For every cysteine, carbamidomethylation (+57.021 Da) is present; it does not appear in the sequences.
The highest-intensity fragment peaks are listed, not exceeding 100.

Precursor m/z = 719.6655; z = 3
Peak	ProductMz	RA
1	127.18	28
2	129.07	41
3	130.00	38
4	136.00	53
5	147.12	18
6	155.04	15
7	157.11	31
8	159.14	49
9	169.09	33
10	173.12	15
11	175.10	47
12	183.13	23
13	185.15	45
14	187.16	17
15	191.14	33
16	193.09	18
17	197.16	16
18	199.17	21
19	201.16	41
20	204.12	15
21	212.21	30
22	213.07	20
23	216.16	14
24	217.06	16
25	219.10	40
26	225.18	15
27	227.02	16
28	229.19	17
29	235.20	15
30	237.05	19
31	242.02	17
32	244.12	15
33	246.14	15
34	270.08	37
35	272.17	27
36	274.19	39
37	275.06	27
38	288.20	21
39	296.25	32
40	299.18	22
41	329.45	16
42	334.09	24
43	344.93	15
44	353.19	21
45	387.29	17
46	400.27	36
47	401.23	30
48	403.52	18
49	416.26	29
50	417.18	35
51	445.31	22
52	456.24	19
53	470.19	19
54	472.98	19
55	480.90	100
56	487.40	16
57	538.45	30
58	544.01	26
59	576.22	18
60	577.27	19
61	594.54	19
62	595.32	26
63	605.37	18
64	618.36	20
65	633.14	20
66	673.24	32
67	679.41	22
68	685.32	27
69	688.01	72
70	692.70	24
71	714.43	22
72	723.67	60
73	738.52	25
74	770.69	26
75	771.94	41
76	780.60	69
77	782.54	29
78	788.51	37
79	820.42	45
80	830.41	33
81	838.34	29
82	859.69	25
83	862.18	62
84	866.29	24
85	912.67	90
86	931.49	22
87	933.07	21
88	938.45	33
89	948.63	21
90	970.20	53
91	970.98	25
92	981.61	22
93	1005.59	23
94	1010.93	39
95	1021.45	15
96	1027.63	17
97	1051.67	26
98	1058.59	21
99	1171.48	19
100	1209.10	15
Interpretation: M[Oxidation]ADTYNAWLDEGFARPGAR
Conf.: 0.99
Molecular formula: C94H137N27O30S
Mass error: +0.1 ppm
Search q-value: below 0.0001
Protein: FMN-dependent monooxygenase (MSMEG_5920, A0R4Q8)
Organism: Mycolicibacterium smegmatis
Precursor neutral mass: 2155.975 Da
Stretches of unproven order: W8-L9, E11-R15, P16-G17
Labelled peaks:
136.00 Y immonium
157.11 y1-H2O
159.14 W immonium
175.10 y1
191.14 a2
219.10 b2
229.19 y2-NH3
246.14 y2
334.09 b3
400.27 y4
417.18 b4-H2O
480.90 y9++
538.45 y10++
688.01 y12++
723.67 y13++
780.60 y14++
862.18 y15++
912.67 y16++
970.20 y17++
1005.59 y18++

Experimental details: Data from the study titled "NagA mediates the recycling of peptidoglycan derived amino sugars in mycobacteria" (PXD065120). Sample organism: Mycolicibacterium smegmatis. Recorded for this sample: material: whole cells; medium: Middlebrook 7H9; time: mid-exponential phase (OD600 0.8); genotype: nagA deletion mutant. Proteins were digested with trypsin. The instrument was Orbitrap Fusion. Fragment masses are of low resolution, good to about 0.5 m/z.